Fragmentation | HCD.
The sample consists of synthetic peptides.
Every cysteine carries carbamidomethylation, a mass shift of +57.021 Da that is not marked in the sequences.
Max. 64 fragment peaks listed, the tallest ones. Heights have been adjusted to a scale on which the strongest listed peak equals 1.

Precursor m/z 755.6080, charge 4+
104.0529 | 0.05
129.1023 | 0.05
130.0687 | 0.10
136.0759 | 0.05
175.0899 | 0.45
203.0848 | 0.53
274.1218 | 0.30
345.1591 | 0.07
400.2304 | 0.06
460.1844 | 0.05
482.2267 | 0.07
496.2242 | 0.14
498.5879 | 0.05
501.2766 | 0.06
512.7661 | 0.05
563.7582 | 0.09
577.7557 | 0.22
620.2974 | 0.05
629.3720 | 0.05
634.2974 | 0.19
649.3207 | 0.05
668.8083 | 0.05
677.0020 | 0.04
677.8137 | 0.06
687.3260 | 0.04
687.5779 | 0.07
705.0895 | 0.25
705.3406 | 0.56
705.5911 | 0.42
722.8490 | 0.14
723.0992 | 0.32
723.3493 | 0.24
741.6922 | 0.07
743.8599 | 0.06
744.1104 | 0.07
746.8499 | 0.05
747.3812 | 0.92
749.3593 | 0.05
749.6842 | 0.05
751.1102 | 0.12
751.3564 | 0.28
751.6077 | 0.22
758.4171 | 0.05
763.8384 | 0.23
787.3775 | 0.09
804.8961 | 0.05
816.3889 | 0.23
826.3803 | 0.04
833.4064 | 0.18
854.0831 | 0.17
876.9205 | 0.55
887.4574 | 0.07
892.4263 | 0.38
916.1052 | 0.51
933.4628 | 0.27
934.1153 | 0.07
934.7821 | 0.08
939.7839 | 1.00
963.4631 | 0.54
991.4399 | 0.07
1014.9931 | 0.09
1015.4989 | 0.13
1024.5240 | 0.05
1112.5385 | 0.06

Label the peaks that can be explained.
104.0529 [immonium M]; 136.0759 [immonium Y]; 175.0899 [a2+]; 203.0848 [b2+]; 274.1218 [b3+]; 345.1591 [b4+]; 400.2304 [y4+]; 460.1844 [b5+]; 496.2242 [b10++]; 498.5879 [y13+++]; 501.2766 [y5+]; 512.7661 [y9++]; 577.7557 [b11++]; 629.3720 [y6+]; 634.2974 [b12++]; 649.3207 [y11++]; 668.8083 [b13-H2O++]; 677.0020 [y18+++]; 677.8137 [b13++]; 687.3260 [y25++++]; 687.5779 [y25++++ M+1]; 705.0895 [y26++++]; 705.3406 [y26++++ M+1]; 705.5911 [y26++++ M+2]; 722.8490 [y27++++]; 723.0992 [y27++++ M+1]; 723.3493 [y27++++ M+2]; 741.6922 [y20+++]; 747.3812 [y13++]; 751.1102 [prec-H2O++++]; 751.3564 [prec-NH3++++]; 751.6077 [prec-NH3++++ M+1]; 758.4171 [y7+]; 763.8384 [b15++]; 787.3775 [y21+++]; 804.8961 [y14++]; 816.3889 [y22+++]; 833.4064 [y15++]; 854.0831 [y23+++]; 876.9205 [y16++]; 887.4574 [y8+]; 892.4263 [y24+++]; 916.1052 [y25+++]; 933.4628 [y17++]; 939.7839 [y26+++]; 963.4631 [y27+++]; 991.4399 [b10+]; 1014.9931 [y18++]; 1015.4989 [y18++ M+1]; 1024.5240 [y9+]

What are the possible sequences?
MAAADLSHGHYLSGDPVCLHEEKTPAGR (99%)